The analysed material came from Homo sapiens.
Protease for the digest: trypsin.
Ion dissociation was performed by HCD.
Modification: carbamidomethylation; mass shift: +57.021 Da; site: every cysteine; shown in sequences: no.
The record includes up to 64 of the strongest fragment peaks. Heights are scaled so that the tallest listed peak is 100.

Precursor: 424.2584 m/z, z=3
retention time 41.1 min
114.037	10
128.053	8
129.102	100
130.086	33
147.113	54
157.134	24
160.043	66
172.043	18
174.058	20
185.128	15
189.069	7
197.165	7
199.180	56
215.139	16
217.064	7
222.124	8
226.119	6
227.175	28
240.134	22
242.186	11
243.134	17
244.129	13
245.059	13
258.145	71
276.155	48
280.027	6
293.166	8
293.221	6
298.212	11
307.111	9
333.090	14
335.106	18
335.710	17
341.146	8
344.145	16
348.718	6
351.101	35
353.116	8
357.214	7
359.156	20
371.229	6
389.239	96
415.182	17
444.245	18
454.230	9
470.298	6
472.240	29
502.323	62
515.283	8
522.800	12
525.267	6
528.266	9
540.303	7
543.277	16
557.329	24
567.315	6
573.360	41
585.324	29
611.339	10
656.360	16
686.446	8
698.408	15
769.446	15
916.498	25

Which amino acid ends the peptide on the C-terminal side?
It is lysine (K).

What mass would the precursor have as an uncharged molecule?
Evaluating 3 × (m/z − 1.00728) gives 1269.753 Da.

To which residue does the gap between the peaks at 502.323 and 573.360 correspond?
Measured gap 71.037 versus residue mass 71.037: a match to alanine (A).

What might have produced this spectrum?
ILKDN(+0.98)LAILEK
P(correct): 99%
Close rivals: n/a

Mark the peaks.
147.113 [y1] | 276.155 [y2] | 389.239 [y3] | 502.323 [y4] | 573.360 [y5] | 686.446 [y6] | 916.498 [y8] | 522.800 [y9²⁺] | 227.175 [b2] | 470.298 [b4] | 585.324 [b5] | 293.166 [b5²⁺] | 698.408 [b6] | 769.446 [b7] | 129.102 [y1-H2O] | 130.086 [y1-NH3] | 258.145 [y2-H2O] | 371.229 [y3-H2O] | 567.315 [b5-H2O] | 199.180 [a2] | 557.329 [a5] | 157.134 [internal LA-CO] | 185.128 [internal LA] | 215.139 [internal LE-CO] | 242.186 [internal LK] | 243.134 [internal LE] | 244.129 [internal KD] | 298.212 [internal LAI] | 344.145 [internal DN(+0.98)L] | 357.214 [internal LKD] | 359.156 [internal KDN(+0.98)] | 415.182 [internal DN(+0.98)LA] | 472.240 [internal LKDN(+0.98)]

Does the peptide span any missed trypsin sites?
Yes; the enzyme missed 1, after K3.

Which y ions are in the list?
y1, y2, y3, y4, y5, y6, y8 and y9.